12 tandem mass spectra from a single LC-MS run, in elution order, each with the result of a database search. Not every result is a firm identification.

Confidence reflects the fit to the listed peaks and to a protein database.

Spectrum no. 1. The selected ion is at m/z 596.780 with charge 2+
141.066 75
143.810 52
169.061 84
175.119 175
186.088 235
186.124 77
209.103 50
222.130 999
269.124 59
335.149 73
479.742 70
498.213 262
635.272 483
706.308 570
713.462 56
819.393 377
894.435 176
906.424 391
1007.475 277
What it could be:
1. ANTSLAHYC(+57.02)R (confidence 0.99)
Molecular formula: C49H77N17O16S
Share of listed intensity explained: 67%
Order not shown by the fragments: A1-N2
Fragment matches: y5 (706.308), y4 (635.272), y7 (906.424), y6 (819.393), y8 (1007.475), y3 (498.213), b2 (186.088), y1 (175.119), b2-NH3 (169.061), y2 (335.149), b3-H2O (269.124), internal AH (209.103)

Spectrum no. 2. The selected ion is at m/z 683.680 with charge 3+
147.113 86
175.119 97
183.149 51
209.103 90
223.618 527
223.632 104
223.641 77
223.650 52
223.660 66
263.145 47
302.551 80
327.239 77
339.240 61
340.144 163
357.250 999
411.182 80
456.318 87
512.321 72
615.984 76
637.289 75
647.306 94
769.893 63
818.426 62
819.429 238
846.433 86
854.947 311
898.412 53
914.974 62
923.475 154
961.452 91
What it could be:
1. AMHAVIDRQKNHGMHFR picked at isotope +1 (confidence 0.90)
Molecular formula: C87H138N32O22S2
Share of listed intensity explained: 34%
Order not shown by the fragments: A1-M2, I6-K10, N11-H12, G13-F16
Fragment matches: y14²⁺ (854.947), y13²⁺ (819.429), b3 (340.144), y15²⁺ (923.475), y1 (175.119), y5 (647.306), y14-NH3²⁺ (846.433), b4 (411.182), y15³⁺ (615.984), y12²⁺ (769.893), y7 (898.412)

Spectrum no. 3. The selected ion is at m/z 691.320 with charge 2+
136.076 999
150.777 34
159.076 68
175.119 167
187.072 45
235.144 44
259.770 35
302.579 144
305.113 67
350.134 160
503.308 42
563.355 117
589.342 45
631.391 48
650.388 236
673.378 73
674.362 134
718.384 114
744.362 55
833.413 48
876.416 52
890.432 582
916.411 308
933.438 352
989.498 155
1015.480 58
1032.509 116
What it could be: no confident match

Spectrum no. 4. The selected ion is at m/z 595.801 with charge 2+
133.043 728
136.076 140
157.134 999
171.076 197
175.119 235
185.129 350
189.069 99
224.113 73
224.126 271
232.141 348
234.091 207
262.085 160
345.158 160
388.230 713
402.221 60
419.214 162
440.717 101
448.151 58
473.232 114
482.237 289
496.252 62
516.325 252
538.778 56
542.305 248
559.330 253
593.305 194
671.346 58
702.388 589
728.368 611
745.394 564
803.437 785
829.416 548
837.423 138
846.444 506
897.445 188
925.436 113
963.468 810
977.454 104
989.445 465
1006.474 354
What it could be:
1. ALC(+57.02)TGEK(+43.01)GVGR (confidence 0.90)
Molecular formula: C47H83N17O17S
Share of listed intensity explained: 61%
Order not shown by the fragments: A1-L2, G5-E6, G8-V9
Fragment matches: a2 (157.134), immonium C(cam) (133.043), y4 (388.230), y7-NH3 (728.368), y7 (745.394), y8-NH3 (829.416), y8 (846.444), y9-NH3 (989.445), y9 (1006.474), b2 (185.129), y2 (232.141), y5 (559.330), y5-NH3 (542.305), y1 (175.119), internal C(+57.02)T-CO (234.091), b3 (345.158), internal C(+57.02)T (262.085), internal C(+57.02)TGE (448.151), y6-NH3 (671.346)

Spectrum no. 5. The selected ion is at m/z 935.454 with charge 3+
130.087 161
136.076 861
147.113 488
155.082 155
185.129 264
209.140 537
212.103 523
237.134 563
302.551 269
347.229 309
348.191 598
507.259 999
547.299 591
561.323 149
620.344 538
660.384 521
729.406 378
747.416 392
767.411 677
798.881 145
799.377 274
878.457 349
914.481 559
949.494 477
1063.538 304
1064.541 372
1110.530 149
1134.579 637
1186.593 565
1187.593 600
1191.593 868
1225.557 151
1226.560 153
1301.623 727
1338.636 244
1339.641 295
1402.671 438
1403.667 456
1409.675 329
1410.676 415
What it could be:
1. HVGPGVLSMANAGPNTN(+0.98)GSQFFIC(+57.02)TVK (confidence 0.90)
Molecular formula: C122H190N34O38S2
Share of listed intensity explained: 73%
Order not shown by the fragments: H1-V2, G3-V6, P14-T16, G18-Q20, T25-V26
Fragment matches: y4 (507.259), b13 (1191.593), y11 (1301.623), y6 (767.411), b12 (1134.579), y10+i (1187.593), b6 (547.299), y10 (1186.593), b2 (237.134), y7 (914.481), y5 (620.344), a2 (209.140), internal PN (212.103), b7 (660.384), y1 (147.113), b10 (949.494), prec²⁺ (1402.671), b8 (747.416), b8-H2O (729.406), b11+i (1064.541), b9 (878.457), y3 (347.229), b11 (1063.538), y1-NH3 (130.087), internal GP (155.082)

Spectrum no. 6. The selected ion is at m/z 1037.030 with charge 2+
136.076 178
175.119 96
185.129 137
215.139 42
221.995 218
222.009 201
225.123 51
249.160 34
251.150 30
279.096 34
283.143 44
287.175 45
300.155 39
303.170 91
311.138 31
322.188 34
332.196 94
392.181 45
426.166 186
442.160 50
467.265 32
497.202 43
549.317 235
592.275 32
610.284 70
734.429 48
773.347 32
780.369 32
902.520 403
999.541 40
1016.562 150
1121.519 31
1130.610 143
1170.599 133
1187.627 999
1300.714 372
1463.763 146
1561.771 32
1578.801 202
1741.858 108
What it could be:
1. LAFYDYIGNNPAK(+57.02)GGLFR (confidence 0.75)
2. other (confidence 0.25)
Fragment matches: y11 (1187.627), y8 (902.520), y12 (1300.714), y5 (549.317), y14 (1578.801), internal FYD (426.166), immonium Y (136.076), y9 (1016.562), y13 (1463.763), y10 (1130.610), b2 (185.129), y11-NH3 (1170.599), y15 (1741.858), y1 (175.119), b3 (332.196), b5 (610.284), internal YDY (442.160), y6 (734.429), internal DYI (392.181), internal FY-CO (283.143), internal AFYD (497.202), y9-NH3 (999.541), y2 (322.188), internal YD (279.096), y14-NH3 (1561.771), b5-H2O (592.275), b6 (773.347), internal FY (311.138)

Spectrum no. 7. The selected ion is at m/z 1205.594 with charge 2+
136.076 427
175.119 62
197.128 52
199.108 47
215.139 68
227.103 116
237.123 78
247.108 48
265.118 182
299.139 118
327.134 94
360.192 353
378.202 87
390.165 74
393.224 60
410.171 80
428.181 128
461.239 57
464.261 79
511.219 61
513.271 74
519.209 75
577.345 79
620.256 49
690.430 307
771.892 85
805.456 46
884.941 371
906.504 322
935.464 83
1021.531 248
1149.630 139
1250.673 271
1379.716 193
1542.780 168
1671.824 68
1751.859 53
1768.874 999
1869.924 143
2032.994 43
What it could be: no confident match

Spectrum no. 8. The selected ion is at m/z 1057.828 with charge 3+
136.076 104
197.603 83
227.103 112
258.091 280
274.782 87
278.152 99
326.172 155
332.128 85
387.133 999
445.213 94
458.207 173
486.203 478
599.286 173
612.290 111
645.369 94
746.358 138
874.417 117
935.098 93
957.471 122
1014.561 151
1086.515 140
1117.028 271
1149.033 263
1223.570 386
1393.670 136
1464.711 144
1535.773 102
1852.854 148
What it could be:
1. C(+57.02)PEVLFQPSM(+15.99)IGMEAAGIHETTYNSIMK picked at isotope +1 (confidence 0.90)
2. C(+57.02)PEVLFQPSMIGM(+15.99)EAAGIHETTYNSIMK picked at isotope +1 (confidence 0.10)
Too few site-determining ions to place the modification firmly.
Molecular formula: C137H216N34O44S4
Share of listed intensity explained: 89%
Order not shown by the fragments: C1-P2, P8-I11, G12-A15, G17-I18, T21-I26, M27-K28
Fragment matches (first sequence): b3 (387.133), b4 (486.203), y10 (1223.570), b2 (258.091), y21-CH4SO²⁺ (1117.028), y21²⁺ (1149.033), b5 (599.286), a4 (458.207), internal PEV (326.172), y17 (1852.854), y13 (1464.711), y9 (1086.515), b6 (746.358), y12 (1393.670), y8 (957.471), b7 (874.417), internal PE (227.103), y10²⁺ (612.290), immonium Y (136.076), y2 (278.152), internal PSM(+15.99)I (445.213), internal PSM(+15.99) (332.128)

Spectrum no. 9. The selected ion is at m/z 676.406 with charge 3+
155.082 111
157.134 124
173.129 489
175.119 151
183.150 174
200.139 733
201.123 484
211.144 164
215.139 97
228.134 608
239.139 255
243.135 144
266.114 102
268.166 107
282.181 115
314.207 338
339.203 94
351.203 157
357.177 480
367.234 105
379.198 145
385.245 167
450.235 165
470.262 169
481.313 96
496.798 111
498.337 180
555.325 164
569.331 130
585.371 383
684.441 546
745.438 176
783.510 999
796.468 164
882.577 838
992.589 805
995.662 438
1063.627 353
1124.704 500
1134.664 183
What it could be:
1. SLLALQGPLAAPVLQH(+57.02)LTK (confidence 0.65)
2. SLLALQGPLAAPVLQHLTK(+57.02) (confidence 0.10)
3. other (confidence 0.25)
Too few site-determining ions to place the modification firmly.
Fragment matches (first sequence): y8 (992.589), a2 (173.129), b2 (201.123), y9 (1063.627), b3 (314.207), y10 (1134.664), internal PVLQH(+57.02)L (745.438), b4 (385.245), y4 (555.325), y6 (796.468), internal PLA (282.181), y8²⁺ (496.798), internal GPL (268.166), b4-H2O (367.234), internal GPLA (339.203)

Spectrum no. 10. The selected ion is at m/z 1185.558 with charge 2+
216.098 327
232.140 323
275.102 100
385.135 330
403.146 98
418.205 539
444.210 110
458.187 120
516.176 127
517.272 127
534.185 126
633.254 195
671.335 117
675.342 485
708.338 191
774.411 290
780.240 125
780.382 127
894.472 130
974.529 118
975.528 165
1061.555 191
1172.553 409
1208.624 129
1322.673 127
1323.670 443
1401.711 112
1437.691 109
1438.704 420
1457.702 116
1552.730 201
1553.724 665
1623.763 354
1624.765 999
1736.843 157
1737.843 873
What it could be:
1. EASDMVLADDNFSSIVSAVGEGR picked at isotope +1 (confidence 0.90)
Molecular formula: C98H157N27O39S
Share of listed intensity explained: 79%
Order not shown by the fragments: E1-D4, S14-I15, S17-A18, G20-E21, G22-R23
Fragment matches: y16+i (1624.765), y17+i (1737.843), y15+i (1553.724), y4 (418.205), y7 (675.342), y13+i (1323.670), y14+i (1438.704), y16 (1623.763), b4-H2O (385.135), y2 (232.140), y8 (774.411), y15 (1552.730), b6 (633.254), y11 (1061.555), y10+i (975.528), y17 (1736.843), y12 (1208.624), y13 (1322.673), y5 (517.272), b5-H2O (516.176), b5 (534.185), y10 (974.529), y14 (1437.691), b4 (403.146)

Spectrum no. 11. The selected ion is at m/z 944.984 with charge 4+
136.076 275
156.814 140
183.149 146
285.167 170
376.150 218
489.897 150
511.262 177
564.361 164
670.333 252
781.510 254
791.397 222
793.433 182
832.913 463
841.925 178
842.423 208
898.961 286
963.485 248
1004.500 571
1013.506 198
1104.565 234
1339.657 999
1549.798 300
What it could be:
1. RQPEGPKPGFMVEGATLETVTPIPYDVVNDLKGGY picked at isotope +2 (confidence 0.60)
2. other (confidence 0.40)
Fragment matches: y12 (1339.657), b19-H2O²⁺ (1004.500), b16-H2O²⁺ (832.913), y14 (1549.798), immonium Y (136.076), y12²⁺ (670.333), b21-H2O²⁺ (1104.565), b15²⁺ (791.397), internal PYD (376.150), b16²⁺+i (842.423), b19²⁺ (1013.506), b7 (793.433), b16²⁺ (841.925), b4 (511.262), b2 (285.167)

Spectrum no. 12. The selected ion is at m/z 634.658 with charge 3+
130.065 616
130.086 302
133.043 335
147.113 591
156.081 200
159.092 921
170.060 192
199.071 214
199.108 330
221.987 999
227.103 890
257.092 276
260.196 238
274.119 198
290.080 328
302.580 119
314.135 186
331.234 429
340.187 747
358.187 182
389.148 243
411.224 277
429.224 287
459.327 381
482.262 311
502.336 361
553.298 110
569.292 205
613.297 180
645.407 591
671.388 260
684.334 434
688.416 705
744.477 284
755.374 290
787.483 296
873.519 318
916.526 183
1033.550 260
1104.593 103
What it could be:
1. WSPELAAAC(+57.02)EVWK(+43.01)AIK (confidence 0.90)
Molecular formula: C87H132N22O24S
Share of listed intensity explained: 55%
Order not shown by the fragments: W1-S2, P3-L5, A8-C9
Fragment matches: immonium W (159.092), internal PEL (340.187), y5 (688.416), y1 (147.113), b6 (684.334), y3 (331.234), y4 (502.336), immonium C(cam) (133.043), internal PELAA (482.262), y1-NH3 (130.086), y6 (787.483), b7 (755.374), internal WK(+43.01)A (429.224), internal PELA (411.224), y5-NH3 (671.388), internal C(+57.02)EV (389.148), y2 (260.196), b2 (274.119), internal SPE (314.135), y7 (916.526), b5 (613.297), internal PELAAA (553.298)

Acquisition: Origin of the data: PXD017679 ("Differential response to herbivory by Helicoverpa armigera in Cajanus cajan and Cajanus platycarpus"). Sample from Cajanus cajan. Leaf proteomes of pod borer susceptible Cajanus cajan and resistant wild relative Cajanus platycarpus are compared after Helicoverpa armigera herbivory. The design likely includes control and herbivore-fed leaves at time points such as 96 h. The sample: material: leaf. Enzyme used for proteolysis: trypsin. Analysis was carried out on Q Exactive HF.